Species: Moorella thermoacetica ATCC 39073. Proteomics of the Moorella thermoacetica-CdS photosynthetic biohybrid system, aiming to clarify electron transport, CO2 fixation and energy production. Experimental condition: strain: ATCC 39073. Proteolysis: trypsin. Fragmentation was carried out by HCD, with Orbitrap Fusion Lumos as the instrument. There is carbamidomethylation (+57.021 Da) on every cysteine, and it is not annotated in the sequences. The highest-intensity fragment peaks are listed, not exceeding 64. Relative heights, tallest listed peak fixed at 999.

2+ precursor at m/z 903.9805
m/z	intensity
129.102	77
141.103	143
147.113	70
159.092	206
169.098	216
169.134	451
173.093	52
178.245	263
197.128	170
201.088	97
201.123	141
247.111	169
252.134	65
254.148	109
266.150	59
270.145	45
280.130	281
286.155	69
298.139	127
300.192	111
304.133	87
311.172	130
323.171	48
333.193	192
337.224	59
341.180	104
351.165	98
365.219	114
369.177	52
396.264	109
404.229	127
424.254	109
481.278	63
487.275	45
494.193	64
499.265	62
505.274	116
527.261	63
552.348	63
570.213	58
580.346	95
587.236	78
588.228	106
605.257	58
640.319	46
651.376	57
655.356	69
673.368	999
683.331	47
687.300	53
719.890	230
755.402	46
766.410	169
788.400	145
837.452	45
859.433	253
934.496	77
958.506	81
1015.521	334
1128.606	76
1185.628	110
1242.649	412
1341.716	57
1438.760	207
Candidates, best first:
#1 EAPAPVGGLGVADPATAWK - probable
PTMs: none | Backbone bonds with an ion: 16 of 18 | Source protein: Riboflavin biosynthesis protein RibD (Moth_0915, Q2RK07) | Species: Moorella thermoacetica | Precursor neutral mass: 1805.946 Da
Labelled peaks:
129.102	77	y1-18
141.103	143	internal AP-28
147.113	70	y1
159.092	206	imm. W
169.098	216	internal AP
169.134	451	internal PV-28
173.093	52	a2
178.245	263	?
197.128	170	internal PV
201.088	97	b2
201.123	141	?
247.111	169	?
252.134	65	?
254.148	109	internal PVG
266.150	59	internal PAP
270.145	45	a3
280.130	281	b3-18
286.155	69	?
298.139	127	b3
300.192	111	?
304.133	87	?
311.172	130	internal PVGG
323.171	48	?
333.193	192	y2
337.224	59	?
341.180	104	a4
351.165	98	b4-18
365.219	114	internal PAPV
369.177	52	b4
396.264	109	?
404.229	127	y3
424.254	109	internal PVGGL
481.278	63	internal PVGGLG
487.275	45	?
494.193	64	?
499.265	62	?
505.274	116	y4
527.261	63	internal PATAW
552.348	63	?
570.213	58	?
580.346	95	?
587.236	78	?
588.228	106	?
605.257	58	?
640.319	46	?
651.376	57	?
655.356	69	y6-18
673.368	999	y6
683.331	47	?
687.300	53	?
719.890	230	y15^2
755.402	46	y16^2
766.410	169	?
788.400	145	y7
837.452	45	?
859.433	253	y8
934.496	77	?
958.506	81	y9
1015.521	334	y10
1128.606	76	y11
1185.628	110	y12
1242.649	412	y13
1341.716	57	y14
1438.760	207	y15